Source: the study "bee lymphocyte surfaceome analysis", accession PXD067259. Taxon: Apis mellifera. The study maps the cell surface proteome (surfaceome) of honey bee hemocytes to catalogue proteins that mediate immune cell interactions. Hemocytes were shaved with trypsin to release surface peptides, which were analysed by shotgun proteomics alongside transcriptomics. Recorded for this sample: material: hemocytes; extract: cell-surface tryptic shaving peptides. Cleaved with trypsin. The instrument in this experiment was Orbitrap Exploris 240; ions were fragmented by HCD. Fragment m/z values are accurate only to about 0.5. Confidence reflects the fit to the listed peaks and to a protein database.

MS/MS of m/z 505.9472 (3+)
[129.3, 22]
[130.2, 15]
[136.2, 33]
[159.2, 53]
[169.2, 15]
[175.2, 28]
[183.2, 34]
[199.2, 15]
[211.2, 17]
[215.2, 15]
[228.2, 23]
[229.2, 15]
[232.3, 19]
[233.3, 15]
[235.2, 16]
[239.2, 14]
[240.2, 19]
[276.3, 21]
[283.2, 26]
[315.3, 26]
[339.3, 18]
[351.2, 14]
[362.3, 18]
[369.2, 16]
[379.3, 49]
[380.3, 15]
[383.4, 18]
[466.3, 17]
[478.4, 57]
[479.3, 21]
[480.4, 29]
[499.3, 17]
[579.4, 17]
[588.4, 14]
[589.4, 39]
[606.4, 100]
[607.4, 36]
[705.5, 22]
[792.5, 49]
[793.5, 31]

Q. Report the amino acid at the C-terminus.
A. Arginine, R.

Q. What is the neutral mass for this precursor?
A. 1514.820 Da, where the mass equals 3 times (m/z − 1.00728).

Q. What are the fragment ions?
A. 175.2 is y(1), 232.3 is y(2), 379.3 is y(3), 478.4 is y(4), 606.4 is y(5), 705.5 is y(6), 792.5 is y(7), 129.3 is b(2)^2, 215.2 is y(2)-17, 362.3 is y(3)-17, 588.4 is y(5)-18, 589.4 is y(5)-17, 239.2 is b(2)-18, 369.2 is b(3)-17, 466.3 is b(4)-17, 579.4 is b(5)-17, 380.3 is y(3) 13C, 479.3 is y(4) 13C, 607.4 is y(5) 13C, 793.5 is y(7) 13C

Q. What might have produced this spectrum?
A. QKEPIQSVQVFGR 0.99